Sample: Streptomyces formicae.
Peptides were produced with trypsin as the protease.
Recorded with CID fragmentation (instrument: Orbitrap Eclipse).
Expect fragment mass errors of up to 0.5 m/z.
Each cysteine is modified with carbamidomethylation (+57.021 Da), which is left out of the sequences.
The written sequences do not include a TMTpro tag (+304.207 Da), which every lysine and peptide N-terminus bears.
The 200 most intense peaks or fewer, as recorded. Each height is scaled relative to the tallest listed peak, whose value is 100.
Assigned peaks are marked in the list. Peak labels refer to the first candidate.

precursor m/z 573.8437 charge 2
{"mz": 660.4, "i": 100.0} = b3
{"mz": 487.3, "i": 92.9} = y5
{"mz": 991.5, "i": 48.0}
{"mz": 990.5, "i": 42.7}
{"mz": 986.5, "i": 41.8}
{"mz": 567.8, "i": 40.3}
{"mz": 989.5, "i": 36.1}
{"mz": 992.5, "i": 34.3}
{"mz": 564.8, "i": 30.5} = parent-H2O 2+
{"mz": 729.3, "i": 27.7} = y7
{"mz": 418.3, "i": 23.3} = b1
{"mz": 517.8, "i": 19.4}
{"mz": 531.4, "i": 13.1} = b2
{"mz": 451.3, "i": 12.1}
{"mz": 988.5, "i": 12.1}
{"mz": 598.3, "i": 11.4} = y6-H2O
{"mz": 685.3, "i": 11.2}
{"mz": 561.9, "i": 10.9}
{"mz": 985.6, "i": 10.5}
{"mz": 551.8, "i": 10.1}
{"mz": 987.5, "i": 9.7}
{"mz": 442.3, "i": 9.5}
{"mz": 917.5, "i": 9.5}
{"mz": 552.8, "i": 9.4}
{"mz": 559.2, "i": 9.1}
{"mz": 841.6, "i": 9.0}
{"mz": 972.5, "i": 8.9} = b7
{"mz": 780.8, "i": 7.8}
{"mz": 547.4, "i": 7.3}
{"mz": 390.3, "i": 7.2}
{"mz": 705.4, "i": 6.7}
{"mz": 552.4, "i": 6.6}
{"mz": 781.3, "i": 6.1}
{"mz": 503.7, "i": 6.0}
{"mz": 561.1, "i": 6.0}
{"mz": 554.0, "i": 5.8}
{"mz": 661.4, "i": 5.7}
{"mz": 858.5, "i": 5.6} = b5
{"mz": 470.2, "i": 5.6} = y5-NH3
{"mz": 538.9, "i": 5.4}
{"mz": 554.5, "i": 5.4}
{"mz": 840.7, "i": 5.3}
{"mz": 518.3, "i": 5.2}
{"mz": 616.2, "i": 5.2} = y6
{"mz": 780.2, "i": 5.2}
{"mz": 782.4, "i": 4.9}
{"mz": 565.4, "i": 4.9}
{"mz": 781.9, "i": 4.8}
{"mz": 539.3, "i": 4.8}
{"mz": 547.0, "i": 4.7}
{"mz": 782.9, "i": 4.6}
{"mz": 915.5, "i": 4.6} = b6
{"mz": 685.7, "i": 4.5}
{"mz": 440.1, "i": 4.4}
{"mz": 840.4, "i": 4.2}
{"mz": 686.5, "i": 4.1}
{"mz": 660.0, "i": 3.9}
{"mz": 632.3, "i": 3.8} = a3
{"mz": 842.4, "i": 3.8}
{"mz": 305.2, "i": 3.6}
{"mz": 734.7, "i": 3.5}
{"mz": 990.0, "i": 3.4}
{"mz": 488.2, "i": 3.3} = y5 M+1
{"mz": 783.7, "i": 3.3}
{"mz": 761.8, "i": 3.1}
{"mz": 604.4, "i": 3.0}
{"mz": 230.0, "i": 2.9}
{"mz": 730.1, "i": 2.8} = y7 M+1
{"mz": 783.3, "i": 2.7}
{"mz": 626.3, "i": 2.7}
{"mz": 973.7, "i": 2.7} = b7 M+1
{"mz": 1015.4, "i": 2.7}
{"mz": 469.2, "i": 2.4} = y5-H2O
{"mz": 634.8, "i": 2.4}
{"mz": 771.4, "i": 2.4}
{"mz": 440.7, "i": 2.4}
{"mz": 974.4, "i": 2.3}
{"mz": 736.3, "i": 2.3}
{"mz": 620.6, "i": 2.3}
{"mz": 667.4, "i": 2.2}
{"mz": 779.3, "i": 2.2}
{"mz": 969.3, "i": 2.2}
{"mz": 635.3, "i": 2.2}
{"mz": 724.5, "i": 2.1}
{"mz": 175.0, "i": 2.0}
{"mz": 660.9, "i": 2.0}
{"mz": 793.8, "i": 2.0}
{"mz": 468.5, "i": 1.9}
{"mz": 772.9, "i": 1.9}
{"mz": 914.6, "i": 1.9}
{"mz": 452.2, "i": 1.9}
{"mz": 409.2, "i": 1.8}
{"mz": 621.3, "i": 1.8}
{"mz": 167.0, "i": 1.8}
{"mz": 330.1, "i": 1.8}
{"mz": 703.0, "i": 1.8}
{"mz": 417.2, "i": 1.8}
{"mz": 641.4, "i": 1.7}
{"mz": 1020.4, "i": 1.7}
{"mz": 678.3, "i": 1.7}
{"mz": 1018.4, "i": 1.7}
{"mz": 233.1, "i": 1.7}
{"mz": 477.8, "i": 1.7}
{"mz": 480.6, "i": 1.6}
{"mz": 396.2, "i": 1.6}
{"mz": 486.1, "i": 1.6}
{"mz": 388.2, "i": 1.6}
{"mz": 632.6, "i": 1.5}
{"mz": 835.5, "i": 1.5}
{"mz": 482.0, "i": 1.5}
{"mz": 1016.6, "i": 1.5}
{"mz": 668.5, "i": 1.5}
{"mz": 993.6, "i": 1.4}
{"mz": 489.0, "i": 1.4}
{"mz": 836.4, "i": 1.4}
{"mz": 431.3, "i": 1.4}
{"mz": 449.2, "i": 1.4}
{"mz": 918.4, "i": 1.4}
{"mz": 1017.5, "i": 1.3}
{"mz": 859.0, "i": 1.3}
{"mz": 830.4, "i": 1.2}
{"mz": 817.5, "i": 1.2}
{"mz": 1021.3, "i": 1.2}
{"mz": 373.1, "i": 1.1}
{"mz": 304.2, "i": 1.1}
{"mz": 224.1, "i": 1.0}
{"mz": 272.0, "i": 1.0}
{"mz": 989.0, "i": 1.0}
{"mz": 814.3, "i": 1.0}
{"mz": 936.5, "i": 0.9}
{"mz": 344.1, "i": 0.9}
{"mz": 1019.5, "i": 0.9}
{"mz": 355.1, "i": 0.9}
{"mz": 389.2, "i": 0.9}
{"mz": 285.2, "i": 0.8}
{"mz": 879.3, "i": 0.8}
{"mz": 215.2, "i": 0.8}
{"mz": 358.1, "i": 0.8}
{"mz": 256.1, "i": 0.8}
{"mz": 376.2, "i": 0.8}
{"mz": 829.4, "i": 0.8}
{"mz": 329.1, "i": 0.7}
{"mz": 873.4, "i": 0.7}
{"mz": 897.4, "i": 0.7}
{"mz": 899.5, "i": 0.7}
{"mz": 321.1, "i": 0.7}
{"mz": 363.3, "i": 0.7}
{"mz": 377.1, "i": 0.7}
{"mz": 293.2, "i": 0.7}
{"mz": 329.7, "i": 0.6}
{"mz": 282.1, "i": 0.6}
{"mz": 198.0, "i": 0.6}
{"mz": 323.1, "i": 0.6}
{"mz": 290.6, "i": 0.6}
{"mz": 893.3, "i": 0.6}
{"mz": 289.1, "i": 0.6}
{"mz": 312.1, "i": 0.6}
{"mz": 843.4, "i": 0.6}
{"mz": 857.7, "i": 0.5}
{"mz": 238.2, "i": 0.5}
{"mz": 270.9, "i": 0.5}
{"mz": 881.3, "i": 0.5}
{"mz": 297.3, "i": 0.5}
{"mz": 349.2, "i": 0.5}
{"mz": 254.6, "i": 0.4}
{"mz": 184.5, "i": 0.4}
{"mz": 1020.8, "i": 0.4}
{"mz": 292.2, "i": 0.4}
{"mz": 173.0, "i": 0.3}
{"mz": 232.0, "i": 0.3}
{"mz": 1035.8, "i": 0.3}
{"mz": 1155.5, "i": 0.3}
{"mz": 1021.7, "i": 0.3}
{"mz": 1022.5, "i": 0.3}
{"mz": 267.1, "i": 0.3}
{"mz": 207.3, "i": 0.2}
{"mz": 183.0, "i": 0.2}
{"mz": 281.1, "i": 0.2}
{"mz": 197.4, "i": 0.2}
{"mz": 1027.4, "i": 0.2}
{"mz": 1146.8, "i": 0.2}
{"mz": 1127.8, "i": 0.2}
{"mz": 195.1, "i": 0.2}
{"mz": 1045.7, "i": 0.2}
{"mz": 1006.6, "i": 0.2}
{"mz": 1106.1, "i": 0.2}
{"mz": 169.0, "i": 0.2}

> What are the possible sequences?
1) LLEPTGGR (confidence 99%)

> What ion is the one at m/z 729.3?
m/z 729.3 is due to y7, that is, the last 7 residues (LEPTGGR), charge 1+.

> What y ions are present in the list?
y5, y6 and y7.

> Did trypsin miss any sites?
None.